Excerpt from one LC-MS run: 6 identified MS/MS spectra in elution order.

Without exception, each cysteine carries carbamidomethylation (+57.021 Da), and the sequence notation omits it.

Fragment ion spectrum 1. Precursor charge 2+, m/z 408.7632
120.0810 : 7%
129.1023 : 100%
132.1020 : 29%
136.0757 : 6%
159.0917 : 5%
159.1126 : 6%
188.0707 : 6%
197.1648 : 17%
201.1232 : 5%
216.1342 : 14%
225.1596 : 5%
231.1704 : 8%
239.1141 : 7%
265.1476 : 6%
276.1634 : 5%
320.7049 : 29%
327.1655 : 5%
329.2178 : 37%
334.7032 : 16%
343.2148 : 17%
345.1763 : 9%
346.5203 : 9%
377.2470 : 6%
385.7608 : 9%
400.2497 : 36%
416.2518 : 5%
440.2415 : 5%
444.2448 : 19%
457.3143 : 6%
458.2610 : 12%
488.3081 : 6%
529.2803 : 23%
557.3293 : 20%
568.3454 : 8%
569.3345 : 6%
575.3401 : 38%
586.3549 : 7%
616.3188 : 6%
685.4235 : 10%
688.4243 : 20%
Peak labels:
132.1020,y1+
231.1704,y2+
488.3081,y4+
575.3401,y5+
688.4243,y6+
329.2178,b3+
457.3143,b4+
586.3549,b5+
685.4235,b6+
343.2148,b6++
557.3293,y5-H2O+
225.1596,b2-NH3+
568.3454,b5-H2O+
569.3345,b5-NH3+
334.7032,b6-NH3++
400.2497,parent-NH3++
201.1232,int(IS)
216.1342,int(SK)
327.1655,int(SKE-H2O)
345.1763,int(SKE)
444.2448,int(SKEV)
458.2610,int(ISKE)
Ranking:
- KISKEVL, probability 0.99
Theoretical neutral mass: 815.5117 Da | Matched intensity: 56% | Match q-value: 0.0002

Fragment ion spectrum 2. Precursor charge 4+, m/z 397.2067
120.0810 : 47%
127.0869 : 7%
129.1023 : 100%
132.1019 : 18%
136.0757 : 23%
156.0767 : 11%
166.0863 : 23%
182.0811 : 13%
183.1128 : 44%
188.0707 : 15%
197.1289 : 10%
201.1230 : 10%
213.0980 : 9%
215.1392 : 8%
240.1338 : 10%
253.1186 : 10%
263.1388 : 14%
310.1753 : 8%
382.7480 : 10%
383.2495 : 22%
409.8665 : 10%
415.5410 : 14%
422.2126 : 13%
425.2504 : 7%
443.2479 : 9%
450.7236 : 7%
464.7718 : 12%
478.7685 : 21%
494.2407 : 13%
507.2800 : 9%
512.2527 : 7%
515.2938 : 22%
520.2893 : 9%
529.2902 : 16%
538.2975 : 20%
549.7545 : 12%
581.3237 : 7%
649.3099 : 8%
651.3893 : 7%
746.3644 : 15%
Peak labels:
166.0863,y1+
253.1186,y2+
512.2527,y4+
649.3099,y5+
746.3644,y6+
422.2126,y7++
450.7236,y8++
494.2407,y9++
415.5410,y11+++
549.7545,y10-H2O++
581.3237,b5-H2O+
201.1230,a2+
120.0810,F immonium
Ranking:
- EVIKESGPPHMKSF, probability 0.99
Theoretical neutral mass: 1584.7970 Da | Matched intensity: 29% | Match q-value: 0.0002

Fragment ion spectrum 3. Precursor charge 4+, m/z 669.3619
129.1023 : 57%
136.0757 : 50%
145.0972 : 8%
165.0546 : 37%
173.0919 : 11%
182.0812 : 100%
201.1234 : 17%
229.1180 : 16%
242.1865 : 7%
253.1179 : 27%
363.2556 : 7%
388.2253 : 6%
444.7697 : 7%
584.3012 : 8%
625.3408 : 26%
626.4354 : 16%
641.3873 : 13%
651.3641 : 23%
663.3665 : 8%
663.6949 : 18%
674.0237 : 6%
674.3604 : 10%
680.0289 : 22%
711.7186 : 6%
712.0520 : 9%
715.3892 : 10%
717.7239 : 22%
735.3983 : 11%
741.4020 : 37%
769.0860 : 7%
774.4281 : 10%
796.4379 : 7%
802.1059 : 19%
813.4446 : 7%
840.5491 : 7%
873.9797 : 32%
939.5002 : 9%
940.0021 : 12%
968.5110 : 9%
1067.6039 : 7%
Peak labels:
182.0812,y1+
253.1179,y2+
229.1180,b2+
388.2253,b7++
444.7697,b8++
680.0289,b17+++
717.7239,b18+++
741.4020,b19+++
774.4281,b20+++
201.1234,a2+
145.0972,int(TA-CO)
173.0919,int(TA)
242.1865,int(IK)
136.0757,Y immonium
Ranking:
- EVIKPAHILQEKEEQHQLAVTAY, probability 0.90
Theoretical neutral mass: 2673.4126 Da | Matched intensity: 47% | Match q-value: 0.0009

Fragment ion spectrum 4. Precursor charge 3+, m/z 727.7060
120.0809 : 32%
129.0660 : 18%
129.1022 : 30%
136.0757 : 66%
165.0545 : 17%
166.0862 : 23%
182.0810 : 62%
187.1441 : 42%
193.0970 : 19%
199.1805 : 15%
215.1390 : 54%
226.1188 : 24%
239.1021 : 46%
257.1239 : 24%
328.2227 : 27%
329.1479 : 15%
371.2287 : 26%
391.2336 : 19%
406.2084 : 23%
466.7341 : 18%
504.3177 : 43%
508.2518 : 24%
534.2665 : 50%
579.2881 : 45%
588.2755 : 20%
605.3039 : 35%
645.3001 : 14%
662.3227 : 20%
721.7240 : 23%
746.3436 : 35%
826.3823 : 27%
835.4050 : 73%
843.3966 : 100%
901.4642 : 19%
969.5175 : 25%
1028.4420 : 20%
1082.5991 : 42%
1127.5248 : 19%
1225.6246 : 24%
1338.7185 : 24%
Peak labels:
182.0810,y1+
239.1021,y2+
746.3436,y7+
843.3966,y8+
129.0660,b2+
257.1239,b3+
579.2881,b6+
835.4050,b9+
1225.6246,b13+
1338.7185,b14+
226.1188,int(QP)
391.2336,int(PPPV)
406.2084,int(PPPN)
504.3177,int(PPPVI)
508.2518,int(PPQGQ)
534.2665,int(PPPNQ)
605.3039,int(PPPNQA)
136.0757,Y immonium
Ranking:
- GAQPPQGQAPPPVIPPPNQAGY, probability 0.90
Theoretical neutral mass: 2180.1015 Da | Matched intensity: 57% | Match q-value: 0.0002

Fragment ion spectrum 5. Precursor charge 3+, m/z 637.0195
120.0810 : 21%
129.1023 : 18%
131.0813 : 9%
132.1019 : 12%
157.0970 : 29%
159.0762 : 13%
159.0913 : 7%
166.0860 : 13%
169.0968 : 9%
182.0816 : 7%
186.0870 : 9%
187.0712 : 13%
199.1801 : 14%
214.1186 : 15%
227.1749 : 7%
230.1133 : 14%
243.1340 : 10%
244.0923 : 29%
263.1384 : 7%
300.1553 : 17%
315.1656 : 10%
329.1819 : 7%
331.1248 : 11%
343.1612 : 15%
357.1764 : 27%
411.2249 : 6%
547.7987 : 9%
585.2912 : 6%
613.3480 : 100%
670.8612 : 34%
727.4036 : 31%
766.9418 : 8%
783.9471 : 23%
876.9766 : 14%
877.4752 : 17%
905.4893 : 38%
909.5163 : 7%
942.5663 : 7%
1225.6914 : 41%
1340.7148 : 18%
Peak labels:
132.1019,y1+
942.5663,y8+
1225.6914,y11+
613.3480,y11++
1340.7148,y12+
670.8612,y12++
727.4036,y13++
783.9471,y14++
876.9766,y16++
905.4893,y17++
157.0970,b2+
214.1186,b3+
343.1612,b4+
243.1340,y2-NH3+
300.1553,y3-NH3+
129.1023,a2+
315.1656,a4+
159.0762,int(GE-CO)
169.0968,int(PA)
186.0870,int(GQ)
187.0712,int(GE)
199.1801,int(LI-CO)
227.1749,int(LI)
244.0923,int(GGE)
357.1764,int(GGEL)
877.4752,y16++ M+1
Ranking:
- VGGELIDPADDRKLIGQL, probability 0.99
Theoretical neutral mass: 1908.0316 Da | Matched intensity: 81% | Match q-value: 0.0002

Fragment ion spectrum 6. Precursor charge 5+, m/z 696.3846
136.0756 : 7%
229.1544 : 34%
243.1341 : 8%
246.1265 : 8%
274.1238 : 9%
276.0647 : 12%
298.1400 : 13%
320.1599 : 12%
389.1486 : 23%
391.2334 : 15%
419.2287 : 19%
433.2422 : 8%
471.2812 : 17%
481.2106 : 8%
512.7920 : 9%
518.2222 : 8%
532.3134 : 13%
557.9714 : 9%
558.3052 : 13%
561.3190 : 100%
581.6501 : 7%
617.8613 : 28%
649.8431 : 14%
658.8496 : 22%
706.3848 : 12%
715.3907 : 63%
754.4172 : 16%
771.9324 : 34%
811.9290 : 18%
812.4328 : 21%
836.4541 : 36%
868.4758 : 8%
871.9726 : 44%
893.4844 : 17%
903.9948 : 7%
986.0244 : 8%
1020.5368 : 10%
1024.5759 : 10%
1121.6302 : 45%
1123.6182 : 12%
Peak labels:
229.1544,y2+
1024.5759,y9+
512.7920,y9++
1121.6302,y10+
561.3190,y10++
617.8613,y11++
754.4172,y13++
811.9290,y14++
868.4758,y15++
903.9948,y16++
658.8496,b13++
715.3907,b14++
771.9324,b15++
836.4541,b16++
557.9714,b16+++
871.9726,b17++
581.6501,b17+++
986.0244,b19++
649.8431,b13-H2O++
706.3848,b14-H2O++
243.1341,int(LE)
246.1265,int(CI-CO)
274.1238,int(CI)
276.0647,int(DC)
389.1486,int(LDC)
558.3052,b16+++ M+1
812.4328,y14++ M+1
Ranking:
- KVTRKDGNASGTTLLEALDCILPPTRPTDKPL, probability 0.90
Theoretical neutral mass: 3476.8661 Da | Matched intensity: 80% | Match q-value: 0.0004

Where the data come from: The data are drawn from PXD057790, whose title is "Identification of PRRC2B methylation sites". organism=Homo sapiens. The sample: strain: HEK 293T; extract: chymotrypsin digest. Proteins were subjected to digestion with chymotrypsin. Run on Q Exactive, fragmented with HCD.